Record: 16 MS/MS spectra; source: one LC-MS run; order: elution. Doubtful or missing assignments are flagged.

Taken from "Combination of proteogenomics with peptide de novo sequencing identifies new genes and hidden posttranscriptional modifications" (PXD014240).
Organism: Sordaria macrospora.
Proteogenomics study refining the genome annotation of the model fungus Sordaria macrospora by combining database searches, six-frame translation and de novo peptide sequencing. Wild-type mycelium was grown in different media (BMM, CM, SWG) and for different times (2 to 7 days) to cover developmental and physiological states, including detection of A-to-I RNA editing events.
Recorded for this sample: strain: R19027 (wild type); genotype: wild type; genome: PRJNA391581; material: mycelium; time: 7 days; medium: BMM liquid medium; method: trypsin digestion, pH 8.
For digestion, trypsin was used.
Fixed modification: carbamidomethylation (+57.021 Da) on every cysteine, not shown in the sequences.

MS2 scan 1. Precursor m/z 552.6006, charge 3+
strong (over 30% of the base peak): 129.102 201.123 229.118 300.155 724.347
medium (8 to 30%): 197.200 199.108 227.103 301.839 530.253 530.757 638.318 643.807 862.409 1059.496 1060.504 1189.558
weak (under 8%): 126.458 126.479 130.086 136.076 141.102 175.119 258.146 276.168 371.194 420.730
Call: DLAAPEPTHSHTHSR
Assignment confidence: 90%
PTMs: none
Theoretical neutral mass: 1654.7812 Da
Share of listed intensity explained: 59%
Species: Sordaria macrospora
Ion assignments: 175.12 = y(1), 199.11 = int(PT), 201.12 = a(2), 227.10 = int(PE), 229.12 = b(2), 300.16 = b(3), 371.19 = b(4), 530.25 = y(9)^2, 724.35 = y(6), 1059.50 = y(9)

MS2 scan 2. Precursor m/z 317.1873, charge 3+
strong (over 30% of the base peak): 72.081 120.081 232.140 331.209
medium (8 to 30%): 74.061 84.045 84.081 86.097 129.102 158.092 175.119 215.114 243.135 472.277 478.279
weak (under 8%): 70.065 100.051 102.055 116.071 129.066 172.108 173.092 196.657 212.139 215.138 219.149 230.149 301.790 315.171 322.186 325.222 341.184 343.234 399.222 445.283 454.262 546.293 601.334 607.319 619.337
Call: KVLDYVGR
Assignment confidence: 90%
PTMs: none
Theoretical neutral mass: 948.5393 Da
Share of listed intensity explained: 58%
Species: Sordaria macrospora
Ion assignments: 72.08 = V immonium, 84.08 = K-NH3 immonium, 86.10 = L/I immonium, 158.09 = y(1)-NH3, 175.12 = y(1), 215.11 = y(2)-NH3, 232.14 = y(2), 331.21 = y(3), 601.33 = b(5)-H2O, 619.34 = b(5)

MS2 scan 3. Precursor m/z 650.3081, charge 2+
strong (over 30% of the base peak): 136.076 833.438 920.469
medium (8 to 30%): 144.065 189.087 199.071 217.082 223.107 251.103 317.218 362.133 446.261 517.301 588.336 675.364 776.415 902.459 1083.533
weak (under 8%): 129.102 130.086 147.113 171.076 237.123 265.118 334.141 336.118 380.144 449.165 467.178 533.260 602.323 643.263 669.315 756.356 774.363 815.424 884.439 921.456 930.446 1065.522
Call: DTYSGTSAAEGLK
Assignment confidence: 99%
PTMs: none
Theoretical neutral mass: 1298.5990 Da
Share of listed intensity explained: 93%
Species: Sordaria macrospora
Ion assignments: 129.10 = y(1)-H2O, 130.09 = y(1)-NH3, 136.08 = Y immonium, 147.11 = y(1), 189.09 = a(2), 199.07 = b(2)-H2O, 217.08 = b(2), 223.11 = int(YS-CO), 237.12 = int(TY-CO), 251.10 = int(YS), 265.12 = int(TY), 317.22 = y(3), 362.13 = b(3)-H2O, 380.14 = b(3), 446.26 = y(4), 449.17 = b(4)-H2O, 467.18 = b(4), 517.30 = y(5), 533.26 = y(11)-H2O^2, 588.34 = y(6), 675.36 = y(7), 776.42 = y(8), 815.42 = y(9)-H2O, 833.44 = y(9), 902.46 = y(10)-H2O, 920.47 = y(10), 1065.52 = y(11)-H2O, 1083.53 = y(11)

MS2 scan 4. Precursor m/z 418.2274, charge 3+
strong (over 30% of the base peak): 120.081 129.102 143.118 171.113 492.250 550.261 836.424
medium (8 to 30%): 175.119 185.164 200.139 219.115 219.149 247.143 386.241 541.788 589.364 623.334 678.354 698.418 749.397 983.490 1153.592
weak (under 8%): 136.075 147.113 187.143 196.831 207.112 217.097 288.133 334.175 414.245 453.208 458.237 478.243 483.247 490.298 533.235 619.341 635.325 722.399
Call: VAVFSAKPYDR
Assignment confidence: 99%
PTMs: none
Theoretical neutral mass: 1251.6612 Da
Share of listed intensity explained: 73%
Species: Sordaria macrospora
Ion assignments: 120.08 = F immonium, 136.08 = Y immonium, 143.12 = a(2), 171.11 = b(2), 175.12 = y(1), 200.14 = int(AK), 219.15 = int(VF-CO), 247.14 = int(VF), 334.18 = int(VFS), 453.21 = y(3), 483.25 = y(8)-H2O^2, 492.25 = y(8)^2, 533.24 = y(4)-NH3, 541.79 = y(9)^2, 550.26 = y(4), 678.35 = y(5), 749.40 = y(6), 836.42 = y(7), 983.49 = y(8), 1153.59 = y(10)

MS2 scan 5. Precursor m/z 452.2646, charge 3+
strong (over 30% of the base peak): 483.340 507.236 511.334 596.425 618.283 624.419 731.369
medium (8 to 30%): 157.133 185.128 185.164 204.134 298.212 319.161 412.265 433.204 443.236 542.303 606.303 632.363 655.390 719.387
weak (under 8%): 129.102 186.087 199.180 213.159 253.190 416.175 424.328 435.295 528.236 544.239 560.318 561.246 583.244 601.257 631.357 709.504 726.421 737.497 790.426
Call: RVVGVLLGQNDGK
Assignment confidence: 99%
PTMs: none
Theoretical neutral mass: 1353.7728 Da
Share of listed intensity explained: 70%
Species: Sordaria macrospora
Ion assignments: 129.10 = y(1)-H2O, 185.16 = int(VL-CO), 186.09 = int(GQ), 204.13 = y(2), 213.16 = int(VL), 319.16 = y(3), 412.27 = b(4), 416.18 = y(4)-NH3, 433.20 = y(4), 483.34 = a(5), 511.33 = b(5), 544.24 = y(5)-NH3, 596.43 = a(6), 601.26 = y(6)-NH3, 618.28 = y(6), 624.42 = b(6), 709.50 = a(7), 731.37 = y(7), 737.50 = b(7)
Likely co-fragmented peptide: LAIVGM(ox)AGR, charge 2, m/z 452.26; its peaks: 185.13 = b(2), 298.21 = b(3), 507.24 = y(5), 606.30 = y(6), 719.39 = y(7), 790.43 = y(8)

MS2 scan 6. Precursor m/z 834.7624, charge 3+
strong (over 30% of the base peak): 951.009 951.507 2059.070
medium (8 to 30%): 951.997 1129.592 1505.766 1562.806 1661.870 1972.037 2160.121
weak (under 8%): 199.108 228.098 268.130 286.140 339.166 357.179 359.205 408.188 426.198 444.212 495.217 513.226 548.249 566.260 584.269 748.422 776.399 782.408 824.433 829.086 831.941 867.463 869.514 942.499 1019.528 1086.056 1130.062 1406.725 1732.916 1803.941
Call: ASSPTSAPAAVGVSSGRPSSPPPPGGAR
Assignment confidence: 90%
PTMs: none
Theoretical neutral mass: 2501.2623 Da
Share of listed intensity explained: 57%
Species: Sordaria macrospora
Ion assignments: 199.11 = int(PT), 228.10 = b(3)-H2O, 268.13 = int(SPT-H2O), 286.14 = int(SPT), 357.18 = int(PTSA), 426.20 = b(5)-H2O, 444.21 = b(5), 513.23 = b(6)-H2O, 584.27 = b(7)-H2O, 748.42 = y(8), 829.09 = precursor-NH3^3, 942.50 = y(21)-NH3^2, 951.01 = y(21)^2, 1019.53 = y(11), 1406.73 = y(15), 1505.77 = y(16), 1562.81 = y(17), 1661.87 = y(18), 1732.92 = y(19), 1803.94 = y(20), 1972.04 = y(22), 2059.07 = y(23), 2160.12 = y(24)

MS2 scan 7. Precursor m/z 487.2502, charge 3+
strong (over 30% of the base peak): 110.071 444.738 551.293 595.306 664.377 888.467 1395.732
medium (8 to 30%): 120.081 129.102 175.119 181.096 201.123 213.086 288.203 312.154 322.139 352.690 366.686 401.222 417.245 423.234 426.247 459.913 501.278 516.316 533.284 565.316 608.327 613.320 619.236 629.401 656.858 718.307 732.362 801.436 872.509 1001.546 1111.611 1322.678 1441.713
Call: M(ox)PDVISHIQTFR
Assignment confidence: 99%
PTMs: oxidation on M1
Theoretical neutral mass: 1458.7289 Da
Share of listed intensity explained: 59%
Species: Sordaria macrospora
Ion assignments: 110.07 = H immonium, 120.08 = F immonium, 175.12 = y(1), 181.10 = b(2)-CH4SO, 201.12 = int(IS), 213.09 = int(PD), 312.15 = int(PDV), 401.22 = y(6)^2, 423.23 = y(3), 444.74 = y(7)^2, 501.28 = y(8)^2, 533.28 = y(4)-H2O, 551.29 = y(4), 595.31 = b(6)-CH4SO, 608.33 = y(10)^2, 656.86 = y(11)^2, 664.38 = y(5), 732.36 = b(7)-CH4SO, 801.44 = y(6), 888.47 = y(7), 1001.55 = y(8)

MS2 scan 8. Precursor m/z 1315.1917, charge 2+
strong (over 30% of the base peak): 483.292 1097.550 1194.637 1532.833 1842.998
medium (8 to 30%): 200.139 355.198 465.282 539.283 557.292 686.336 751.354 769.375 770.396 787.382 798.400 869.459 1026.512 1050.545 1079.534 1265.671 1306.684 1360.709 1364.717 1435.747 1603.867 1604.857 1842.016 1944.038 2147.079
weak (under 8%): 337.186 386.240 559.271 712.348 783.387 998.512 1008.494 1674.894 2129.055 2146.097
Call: EVAKEETPAAAPAVAPVEVSAEPPAAK
Assignment confidence: 99%
PTMs: none
Theoretical neutral mass: 2628.3647 Da
Share of listed intensity explained: 83%
Species: Sordaria macrospora
Ion assignments: 200.14 = y(2)-H2O, 337.19 = int(PPAA), 386.24 = y(4), 483.29 = y(5), 539.28 = b(5)-H2O, 557.29 = b(5), 686.34 = b(6), 769.38 = b(7)-H2O, 770.40 = y(8), 787.38 = b(7), 998.51 = y(10), 1008.49 = b(10)-H2O, 1026.51 = b(10), 1079.53 = b(11)-H2O, 1097.55 = b(11), 1194.64 = y(12), 1265.67 = y(13), 1306.68 = precursor-NH3^2, 1364.72 = b(14), 1435.75 = b(15), 1532.83 = y(16), 1603.87 = y(17), 1604.86 = y(17) isotope, 1674.89 = y(18), 1843.00 = y(20), 1944.04 = y(21), 2129.06 = b(22)-H2O, 2147.08 = b(22)

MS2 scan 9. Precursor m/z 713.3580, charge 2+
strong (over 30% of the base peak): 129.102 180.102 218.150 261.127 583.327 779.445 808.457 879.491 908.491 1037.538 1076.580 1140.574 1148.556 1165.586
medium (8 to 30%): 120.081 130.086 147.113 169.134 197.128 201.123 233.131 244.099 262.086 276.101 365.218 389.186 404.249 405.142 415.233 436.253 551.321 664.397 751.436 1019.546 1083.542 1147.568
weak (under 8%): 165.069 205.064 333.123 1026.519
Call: IM(ox)QEEPVFAFAK
Assignment confidence: 99%
PTMs: oxidation on M2
Theoretical neutral mass: 1424.7010 Da
Share of listed intensity explained: 51%
Species: Sordaria macrospora
Ion assignments: 120.08 = F immonium, 129.10 = y(1)-H2O, 130.09 = y(1)-NH3, 147.11 = y(1), 197.13 = b(2)-CH4SO, 201.12 = y(2)-NH3, 218.15 = y(2), 233.13 = a(2), 261.13 = b(2), 276.10 = int(M(ox)Q), 365.22 = y(3), 389.19 = b(3), 405.14 = int(M(ox)QE), 415.23 = int(PVFA), 436.25 = y(4), 583.33 = y(5), 779.45 = y(7), 908.49 = y(8), 1037.54 = y(9), 1147.57 = y(10)-H2O, 1148.56 = y(10)-NH3, 1165.59 = y(10)

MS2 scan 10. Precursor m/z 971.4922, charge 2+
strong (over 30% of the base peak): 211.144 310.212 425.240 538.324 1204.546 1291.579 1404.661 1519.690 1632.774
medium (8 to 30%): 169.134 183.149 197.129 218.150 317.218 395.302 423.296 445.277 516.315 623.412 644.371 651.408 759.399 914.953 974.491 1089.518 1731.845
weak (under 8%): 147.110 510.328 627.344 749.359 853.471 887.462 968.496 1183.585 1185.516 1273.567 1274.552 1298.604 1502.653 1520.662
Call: IPVIDISDDSQDQAQVAK
Assignment confidence: 99%
PTMs: none
Theoretical neutral mass: 1940.9691 Da
Share of listed intensity explained: 98%
Species: Sordaria macrospora
Ion assignments: 147.11 = y(1), 169.13 = int(PV-CO), 183.15 = a(2), 197.13 = int(PV), 211.14 = b(2), 218.15 = y(2), 310.21 = b(3), 317.22 = y(3), 395.30 = a(4), 423.30 = b(4), 425.24 = int(PVID), 445.28 = y(4), 510.33 = a(5), 516.32 = y(5), 538.32 = b(5), 623.41 = a(6), 627.34 = y(6)-NH3, 644.37 = y(6), 651.41 = b(6), 759.40 = y(7), 853.47 = b(8), 887.46 = y(8), 914.95 = y(17)^2, 968.50 = b(9), 974.49 = y(9), 1089.52 = y(10), 1183.59 = b(11), 1204.55 = y(11), 1273.57 = y(12)-H2O, 1274.55 = y(12)-NH3, 1291.58 = y(12), 1298.60 = b(12), 1404.66 = y(13), 1502.65 = y(14)-NH3, 1519.69 = y(14), 1632.77 = y(15), 1731.85 = y(16)

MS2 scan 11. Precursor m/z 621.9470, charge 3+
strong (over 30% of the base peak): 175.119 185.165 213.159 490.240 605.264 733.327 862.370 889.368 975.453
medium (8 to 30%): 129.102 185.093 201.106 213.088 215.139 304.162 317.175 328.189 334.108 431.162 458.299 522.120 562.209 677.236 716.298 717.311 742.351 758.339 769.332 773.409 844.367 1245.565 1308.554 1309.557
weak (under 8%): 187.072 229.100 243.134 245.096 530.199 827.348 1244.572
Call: IVDPMGEM(ox)LEQDWER
Assignment confidence: 55%
Other possibilities: IVDPM(ox)GEMLEQDWER [40%]
The site of the modification is ambiguous.
Species: Sordaria macrospora
Ion assignments under the best match: 175.12 = y(1), 185.09 = int(DP-CO), 185.17 = a(2), 187.07 = int(GE), 201.11 = int(PM-CO), 213.09 = int(DP), 213.16 = b(2), 215.14 = int(LE-CO), 229.10 = int(PM), 243.13 = int(LE), 304.16 = y(2), 328.19 = b(3), 334.11 = int(GEM(ox)), 490.24 = y(3), 605.26 = y(4), 716.30 = y(5)-NH3, 733.33 = y(5), 742.35 = b(7), 844.37 = y(6)-H2O, 862.37 = y(6), 975.45 = y(7), 1308.55 = y(10), 1309.56 = y(10) isotope

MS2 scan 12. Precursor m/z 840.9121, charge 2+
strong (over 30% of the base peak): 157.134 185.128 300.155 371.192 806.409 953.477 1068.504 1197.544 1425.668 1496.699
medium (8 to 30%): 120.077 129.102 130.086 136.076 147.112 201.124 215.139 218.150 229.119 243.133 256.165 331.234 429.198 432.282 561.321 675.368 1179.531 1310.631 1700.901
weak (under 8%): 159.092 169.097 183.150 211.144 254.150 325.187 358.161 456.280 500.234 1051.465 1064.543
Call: AIADLEDFMNETLAK
Assignment confidence: 99%
PTMs: none
Theoretical neutral mass: 1679.8076 Da
Share of listed intensity explained: 87%
Species: Sordaria macrospora
Ion assignments: 129.10 = y(1)-H2O, 130.09 = y(1)-NH3, 147.11 = y(1), 157.13 = a(2), 185.13 = b(2), 201.12 = y(2)-NH3, 215.14 = int(TL), 218.15 = y(2), 229.12 = int(DL), 243.13 = int(LE), 256.17 = b(3), 300.16 = int(IAD), 331.23 = y(3), 358.16 = int(DLE), 371.19 = b(4), 429.20 = int(ADLE), 432.28 = y(4), 561.32 = y(5), 675.37 = y(6), 806.41 = y(7), 953.48 = y(8), 1068.50 = y(9), 1179.53 = y(10)-H2O, 1197.54 = y(10), 1310.63 = y(11), 1425.67 = y(12), 1496.70 = y(13)

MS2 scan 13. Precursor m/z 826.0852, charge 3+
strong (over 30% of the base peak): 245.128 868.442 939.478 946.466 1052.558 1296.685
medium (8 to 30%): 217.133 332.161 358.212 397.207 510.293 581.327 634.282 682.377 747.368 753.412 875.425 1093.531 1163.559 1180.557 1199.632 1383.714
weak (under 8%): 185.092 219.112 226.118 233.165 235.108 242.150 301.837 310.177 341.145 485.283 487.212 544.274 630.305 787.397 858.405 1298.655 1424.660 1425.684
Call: NKEDFLQAFSPFIADATALSYK
Assignment confidence: 99%
PTMs: none
Theoretical neutral mass: 2475.2322 Da
Share of listed intensity explained: 94%
Species: Sordaria macrospora
Ion assignments: 185.09 = int(SP), 217.13 = int(PF-CO), 219.11 = int(AF), 226.12 = b(2)-NH3, 235.11 = b(4)-H2O^2, 242.15 = int(LQ), 245.13 = int(PF), 310.18 = y(2), 332.16 = int(FSP), 358.21 = int(PFI), 397.21 = y(3), 487.21 = b(4), 510.29 = y(4), 544.27 = int(PFIAD), 581.33 = y(5), 630.31 = b(11)-H2O^2, 634.28 = b(5), 682.38 = y(6), 747.37 = b(6), 753.41 = y(7), 858.41 = b(7)-NH3, 868.44 = y(8), 875.43 = b(7), 939.48 = y(9), 946.47 = b(8), 1052.56 = y(10), 1093.53 = b(9), 1180.56 = b(10), 1199.63 = y(11), 1296.69 = y(12), 1383.71 = y(13)

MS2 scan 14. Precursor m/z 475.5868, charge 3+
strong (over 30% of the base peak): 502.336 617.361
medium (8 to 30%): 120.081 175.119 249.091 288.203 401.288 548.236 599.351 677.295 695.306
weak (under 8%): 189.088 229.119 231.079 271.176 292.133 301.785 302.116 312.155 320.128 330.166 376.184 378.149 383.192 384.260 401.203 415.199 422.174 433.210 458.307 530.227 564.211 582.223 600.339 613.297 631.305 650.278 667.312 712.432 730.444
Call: M(ox)TALDFIDTLIR
Assignment confidence: 99%
PTMs: oxidation on M1
Theoretical neutral mass: 1423.7381 Da
Share of listed intensity explained: 92%
Species: Sordaria macrospora
Ion assignments: 120.08 = F immonium, 175.12 = y(1), 229.12 = int(LD), 231.08 = b(2)-H2O, 249.09 = b(2), 271.18 = y(2)-NH3, 288.20 = y(2), 292.13 = a(3), 302.12 = b(3)-H2O, 312.16 = int(IDT-H2O), 320.13 = b(3), 330.17 = int(IDT), 376.18 = int(LDF), 384.26 = y(3)-NH3, 401.20 = int(TALD), 401.29 = y(3), 415.20 = b(4)-H2O, 433.21 = b(4), 502.34 = y(4), 530.23 = b(5)-H2O, 548.24 = b(5), 599.35 = y(5)-H2O, 600.34 = y(5)-NH3, 617.36 = y(5), 631.31 = b(6)-CH4SO, 667.31 = a(6), 677.30 = b(6)-H2O, 695.31 = b(6), 712.43 = y(6)-H2O, 730.44 = y(6)

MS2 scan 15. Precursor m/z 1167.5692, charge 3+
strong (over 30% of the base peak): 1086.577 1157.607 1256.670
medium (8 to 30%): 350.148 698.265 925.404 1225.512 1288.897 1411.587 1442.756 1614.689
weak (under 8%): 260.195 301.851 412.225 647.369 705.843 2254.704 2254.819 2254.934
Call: DPGDQGQGGINWWGLNTVYWVAPENVSTAQLK
Assignment confidence: 90%
PTMs: none
Theoretical neutral mass: 3499.6797 Da
Share of listed intensity explained: 88%
Species: Sordaria macrospora
Ion assignments: 260.20 = y(2), 350.15 = int(YW), 647.37 = y(6), 698.27 = b(7), 925.40 = b(10), 1086.58 = y(10), 1157.61 = y(11), 1225.51 = b(12), 1256.67 = y(12), 1411.59 = b(13), 1442.76 = y(13)

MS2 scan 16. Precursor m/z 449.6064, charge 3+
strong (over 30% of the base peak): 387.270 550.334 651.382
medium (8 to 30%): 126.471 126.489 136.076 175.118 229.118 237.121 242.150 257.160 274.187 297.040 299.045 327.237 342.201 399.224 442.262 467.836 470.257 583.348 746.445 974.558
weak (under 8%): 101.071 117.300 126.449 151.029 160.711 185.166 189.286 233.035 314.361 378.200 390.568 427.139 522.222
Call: AGLIDLLTYIVR
Assignment confidence: 99%
PTMs: none
Theoretical neutral mass: 1345.7969 Da
Share of listed intensity explained: 73%
Species: Sordaria macrospora
Ion assignments: 101.07 = a(2), 136.08 = Y immonium, 175.12 = y(1), 229.12 = int(ID), 242.15 = b(3), 257.16 = y(2)-NH3, 274.19 = y(2), 342.20 = int(LID), 378.20 = int(LTY), 387.27 = y(3), 399.22 = int(GLID), 442.26 = a(5), 470.26 = b(5), 550.33 = y(4), 583.35 = b(6), 651.38 = y(5), 974.56 = y(8)-H2O